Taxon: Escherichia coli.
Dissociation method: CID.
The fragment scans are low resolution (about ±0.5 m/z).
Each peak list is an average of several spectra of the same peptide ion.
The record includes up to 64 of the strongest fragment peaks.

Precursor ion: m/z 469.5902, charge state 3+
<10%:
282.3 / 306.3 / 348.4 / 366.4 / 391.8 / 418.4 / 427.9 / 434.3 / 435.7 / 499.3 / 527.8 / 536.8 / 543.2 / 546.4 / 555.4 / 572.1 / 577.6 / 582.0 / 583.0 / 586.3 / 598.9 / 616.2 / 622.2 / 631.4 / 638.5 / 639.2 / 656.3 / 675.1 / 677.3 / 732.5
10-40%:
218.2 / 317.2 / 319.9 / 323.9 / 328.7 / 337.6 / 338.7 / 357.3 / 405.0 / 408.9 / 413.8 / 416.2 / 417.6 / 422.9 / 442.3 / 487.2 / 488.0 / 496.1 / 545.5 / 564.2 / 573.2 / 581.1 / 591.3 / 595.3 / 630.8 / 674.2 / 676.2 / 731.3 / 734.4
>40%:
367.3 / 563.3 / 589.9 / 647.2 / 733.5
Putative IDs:
1) LDKDTTGLM[+15.9949]VVAK - almost certain, 99%
Mods: oxidation on M9; Molecular formula: C60H107N15O21S; Bond coverage: 10 of 12; Species: Escherichia coli; Residues whose order the peaks leave open: K3-T5
What each peak is: 218.2 [y2]; 317.2 [y3]; 416.2 [y4]; 563.3 [y5]; 338.7 [y6²⁺]; 733.5 [y7]; 367.3 [y7²⁺]; 417.6 [y8²⁺]; 589.9 [y11²⁺]; 647.2 [y12²⁺]; 573.2 [b5]; 674.2 [b6]; 337.6 [b6²⁺]; 731.3 [b7]; 422.9 [b8²⁺]; 496.1 [b9²⁺]; 595.3 [b11²⁺]; 630.8 [b12²⁺]; 656.3 [b6-H2O]; 413.8 [b8-H2O²⁺]; 487.2 [b9-H2O²⁺]; 564.2 [y5 13C]; 675.1 [b6 13C]; 734.4 [y7 13C]